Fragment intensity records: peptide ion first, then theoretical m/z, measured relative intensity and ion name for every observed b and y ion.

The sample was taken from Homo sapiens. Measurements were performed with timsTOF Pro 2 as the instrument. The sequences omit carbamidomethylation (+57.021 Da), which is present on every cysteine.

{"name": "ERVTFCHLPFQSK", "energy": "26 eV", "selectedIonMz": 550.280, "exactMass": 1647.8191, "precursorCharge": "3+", "peaks": [[606.325, 100, "y5"], [522.258, 74, "b8 2+"], [719.409, 60, "y6"], [632.811, 59, "y10 2+"], [1287.630, 56, "b10"], [793.366, 53, "b6"], [930.425, 51, "b7"], [465.716, 48, "b7 2+"], [508.753, 46, "y8 2+"], [509.272, 46, "y4"], [360.208, 44, "y6 2+"], [428.737, 33, "y7 2+"], [1043.509, 29, "b8"], [362.203, 24, "y3"]]}

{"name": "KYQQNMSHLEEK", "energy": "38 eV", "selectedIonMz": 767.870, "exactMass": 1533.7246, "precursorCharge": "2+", "peaks": [[987.456, 100, "y8"], [793.366, 93, "b6"], [405.198, 47, "y3"], [662.326, 38, "b5"], [518.282, 21, "y4"], [1115.515, 19, "y9"], [292.166, 17, "b2"], [420.224, 17, "b3"], [742.373, 17, "y6"], [1130.541, 17, "b9"]]}

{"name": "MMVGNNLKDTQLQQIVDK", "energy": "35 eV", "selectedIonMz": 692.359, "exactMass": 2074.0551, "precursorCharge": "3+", "peaks": [[658.364, 100, "y11 2+"], [857.460, 95, "y15 2+"], [616.792, 91, "b11 2+"], [361.208, 87, "y3"], [1187.627, 87, "y10"], [857.934, 78, "b15 2+"], [594.317, 71, "y10 2+"], [714.906, 71, "y12 2+"], [730.409, 67, "y6"], [262.140, 65, "y2"], [907.469, 63, "b16 2+"], [552.762, 61, "b10 2+"], [828.949, 59, "y14 2+"], [843.493, 59, "y7"], [1003.470, 56, "b9"], [602.351, 54, "y5"], [737.363, 41, "b13 2+"], [263.088, 38, "b2"], [972.515, 38, "y17 2+"], [906.994, 33, "y16 2+"], [1315.722, 33, "y11"], [1104.518, 30, "b10"], [474.292, 27, "y4"], [760.348, 13, "b7"], [771.928, 13, "y13 2+"], [1072.600, 13, "y9"], [1232.576, 13, "b11"]]}

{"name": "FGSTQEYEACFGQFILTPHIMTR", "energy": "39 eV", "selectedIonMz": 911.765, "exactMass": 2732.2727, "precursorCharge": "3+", "peaks": [[377.705, 100, "y6 2+"], [968.535, 82, "y8"], [521.235, 79, "b5"], [754.403, 76, "y6"], [428.229, 67, "y7 2+"], [855.451, 66, "y7"], [407.207, 54, "y3"], [1013.421, 50, "b9"], [960.977, 49, "y16 2+"], [942.384, 47, "b8"], [329.179, 46, "y5 2+"], [393.177, 43, "b4"], [484.771, 41, "y8 2+"], [276.167, 37, "y2"], [520.291, 35, "y4"], [1171.059, 35, "y19 2+"], [614.847, 34, "y10 2+"], [860.937, 33, "y14 2+"], [1173.452, 30, "b10"], [1164.044, 26, "b20 2+"], [1081.619, 26, "y9"], [1107.030, 23, "y18 2+"], [1265.099, 21, "y21 2+"], [1042.508, 21, "y17 2+"], [1652.669, 20, "b14"], [650.278, 19, "b6"], [707.387, 19, "y12 2+"], [1228.687, 18, "y10"], [813.341, 17, "b7"], [896.455, 16, "y15 2+"], [657.350, 15, "y5"], [1229.564, 15, "b21 2+"], [1377.542, 13, "b12"], [1413.767, 13, "y12"], [1320.520, 12, "b11"], [1293.609, 9, "y22 2+"], [780.921, 6, "y13 2+"], [1107.502, 6, "b19 2+"], [1505.600, 6, "b13"], [1560.836, 6, "y13"]]}

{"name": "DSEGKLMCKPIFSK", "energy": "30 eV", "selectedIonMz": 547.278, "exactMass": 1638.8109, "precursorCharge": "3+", "peaks": [[591.350, 100, "y5"], [626.351, 92, "y10 2+"], [654.862, 63, "y11 2+"], [921.380, 63, "b8"], [879.476, 57, "y7"], [719.445, 56, "y6"], [762.899, 56, "y13 2+"], [381.213, 52, "y3"], [630.310, 45, "b11 2+"], [494.297, 44, "y4"], [517.225, 43, "b5"], [719.383, 43, "y12 2+"], [1123.600, 41, "y9"], [562.304, 38, "y9 2+"], [234.145, 24, "y2"], [630.309, 23, "b6"], [761.350, 23, "b7"], [440.241, 22, "y7 2+"], [332.109, 21, "b3"], [747.360, 21, "b13 2+"], [1010.516, 20, "y8"], [360.226, 10, "y6 2+"]]}

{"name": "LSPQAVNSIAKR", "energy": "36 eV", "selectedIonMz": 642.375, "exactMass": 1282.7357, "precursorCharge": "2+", "peaks": [[688.410, 100, "y6"], [374.251, 82, "y3"], [574.367, 82, "y5"], [986.574, 74, "y9"], [787.478, 62, "y7"], [858.516, 62, "y8"], [487.335, 49, "y4"], [1083.627, 49, "y10"], [710.383, 31, "b7"], [910.499, 28, "b9"], [797.415, 27, "b8"], [497.272, 25, "b5"], [596.340, 13, "b6"]]}

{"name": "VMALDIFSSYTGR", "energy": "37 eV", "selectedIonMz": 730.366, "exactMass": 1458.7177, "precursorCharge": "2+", "peaks": [[333.188, 100, "y3"], [670.315, 34, "y6"], [415.237, 31, "b4"], [930.468, 18, "y8"], [1229.616, 18, "y11"], [817.384, 17, "y7"], [1045.495, 10, "y9"], [302.153, 8, "b3"]]}

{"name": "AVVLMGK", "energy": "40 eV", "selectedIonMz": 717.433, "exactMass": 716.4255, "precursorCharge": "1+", "peaks": [[383.265, 100, "b4"], [547.327, 73, "y5"], [270.181, 60, "b3"], [335.175, 60, "y3"], [646.396, 31, "y6"], [571.327, 26, "b6"], [514.306, 16, "b5"], [448.259, 14, "y4"]]}

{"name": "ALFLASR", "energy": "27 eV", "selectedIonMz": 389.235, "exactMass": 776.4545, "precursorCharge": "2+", "peaks": [[593.341, 100, "y5"], [333.188, 66, "y3"], [446.272, 57, "y4"], [262.151, 51, "y2"], [706.425, 39, "y6"], [332.197, 30, "b3"]]}

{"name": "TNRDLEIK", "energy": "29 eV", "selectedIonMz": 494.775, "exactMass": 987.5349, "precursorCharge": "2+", "peaks": [[600.310, 100, "b5"], [729.353, 67, "b6"], [389.239, 33, "y3"], [487.226, 26, "b4"], [773.452, 23, "y6"], [842.437, 21, "b7"], [617.350, 17, "y5"], [260.197, 16, "y2"]]}

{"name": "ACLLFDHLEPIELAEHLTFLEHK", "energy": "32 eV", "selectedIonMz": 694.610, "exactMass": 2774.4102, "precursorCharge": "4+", "peaks": [[284.172, 100, "y2"], [1099.524, 88, "b9"], [960.017, 69, "y16 2+"], [345.159, 68, "b3"], [774.414, 67, "y6"], [232.075, 58, "b2"], [673.367, 55, "y5"], [838.954, 53, "y14 2+"], [790.428, 51, "y13 2+"], [1224.637, 48, "y10"], [1028.547, 47, "y17 2+"], [669.364, 41, "y11 2+"], [1024.557, 32, "y8"], [887.499, 27, "y7"], [903.475, 25, "y15 2+"], [970.482, 23, "b8"], [526.298, 22, "y4"], [776.397, 20, "b13 2+"], [337.187, 12, "y5 2+"], [512.782, 10, "y8 2+"]]}

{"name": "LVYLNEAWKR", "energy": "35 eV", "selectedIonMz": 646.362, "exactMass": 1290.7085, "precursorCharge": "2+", "peaks": [[560.330, 100, "y4"], [916.500, 82, "y7"], [303.214, 68, "y2"], [376.223, 63, "b3"], [689.373, 60, "y5"], [1079.563, 59, "y8"], [489.307, 58, "b4"], [803.416, 58, "y6"], [213.160, 54, "b2"], [1178.632, 49, "y9"], [489.293, 45, "y3"], [732.393, 27, "b6"], [803.430, 13, "b7"]]}

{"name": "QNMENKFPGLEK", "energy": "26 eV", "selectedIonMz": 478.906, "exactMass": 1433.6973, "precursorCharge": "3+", "peaks": [[543.314, 100, "y5"], [596.805, 58, "y10 2+"], [466.764, 35, "y8 2+"], [446.261, 23, "y4"], [374.149, 16, "b3"], [276.155, 13, "y2"], [690.382, 12, "y6"], [345.695, 12, "y6 2+"], [1061.563, 11, "y9"], [503.192, 8, "b4"], [272.160, 5, "y5 2+"], [1192.603, 5, "y10"]]}

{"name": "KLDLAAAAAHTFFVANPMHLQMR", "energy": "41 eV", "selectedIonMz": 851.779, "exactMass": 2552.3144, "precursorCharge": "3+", "peaks": [[912.454, 100, "y7"], [754.446, 93, "b8"], [864.927, 87, "y14 2+"], [935.488, 75, "b18 2+"], [764.420, 71, "b15 2+"], [541.334, 65, "b5"], [470.297, 62, "b4"], [342.684, 61, "y5 2+"], [679.367, 61, "b13 2+"], [456.731, 57, "y7 2+"], [971.482, 57, "y17 2+"], [357.213, 55, "b3"], [684.361, 55, "y5"], [547.302, 54, "y4"], [900.445, 54, "y15 2+"], [513.752, 53, "y8 2+"], [242.186, 48, "b2"], [532.298, 47, "b11 2+"], [1007.001, 47, "y18 2+"], [821.441, 46, "b16 2+"], [825.483, 45, "b9"], [935.964, 40, "y16 2+"], [1490.740, 37, "y12"], [434.218, 35, "y3"], [605.833, 32, "b12 2+"], [1591.787, 30, "y13"], [1004.017, 28, "b19 2+"], [1196.603, 28, "y10"], [481.775, 26, "b10 2+"], [815.401, 25, "y6"], [1042.520, 25, "y19 2+"], [1213.117, 25, "y22 2+"], [683.409, 24, "b7"], [1097.534, 24, "y9"], [1026.497, 23, "y8"], [1527.832, 22, "b15"], [612.372, 15, "b6"], [1063.589, 14, "b11"], [1343.671, 12, "y11"], [728.901, 11, "b14 2+"], [962.542, 11, "b10"], [1060.559, 11, "b20 2+"], [1641.875, 11, "b16"]]}